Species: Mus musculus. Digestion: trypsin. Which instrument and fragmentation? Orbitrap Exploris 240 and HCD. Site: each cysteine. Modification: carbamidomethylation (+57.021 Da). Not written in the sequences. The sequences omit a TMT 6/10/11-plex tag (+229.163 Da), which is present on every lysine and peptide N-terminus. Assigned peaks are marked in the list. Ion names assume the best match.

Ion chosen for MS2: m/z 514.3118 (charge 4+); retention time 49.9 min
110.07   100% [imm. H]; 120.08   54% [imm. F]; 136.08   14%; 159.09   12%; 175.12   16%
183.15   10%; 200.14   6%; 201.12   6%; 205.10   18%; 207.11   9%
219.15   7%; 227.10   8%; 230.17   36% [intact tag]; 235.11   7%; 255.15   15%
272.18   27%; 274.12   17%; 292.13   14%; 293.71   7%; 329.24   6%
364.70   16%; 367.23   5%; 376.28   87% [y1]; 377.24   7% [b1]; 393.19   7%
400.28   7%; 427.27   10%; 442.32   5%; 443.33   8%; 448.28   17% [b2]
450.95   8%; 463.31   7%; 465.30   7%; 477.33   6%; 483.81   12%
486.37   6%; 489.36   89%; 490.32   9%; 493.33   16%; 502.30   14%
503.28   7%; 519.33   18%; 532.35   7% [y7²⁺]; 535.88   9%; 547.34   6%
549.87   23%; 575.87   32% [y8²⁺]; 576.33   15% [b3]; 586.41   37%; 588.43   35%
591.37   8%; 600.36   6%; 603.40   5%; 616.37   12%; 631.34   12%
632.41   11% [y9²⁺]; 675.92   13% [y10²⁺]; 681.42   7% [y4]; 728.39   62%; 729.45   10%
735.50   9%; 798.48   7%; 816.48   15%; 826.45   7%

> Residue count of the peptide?
14 residues.

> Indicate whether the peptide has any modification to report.
None.

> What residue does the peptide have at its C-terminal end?
Lysine, i.e. K.

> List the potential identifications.
FAQQSLSLLRPAHK (very high)

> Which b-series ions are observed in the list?
b1, b2 and b3.

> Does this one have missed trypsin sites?
No missed sites.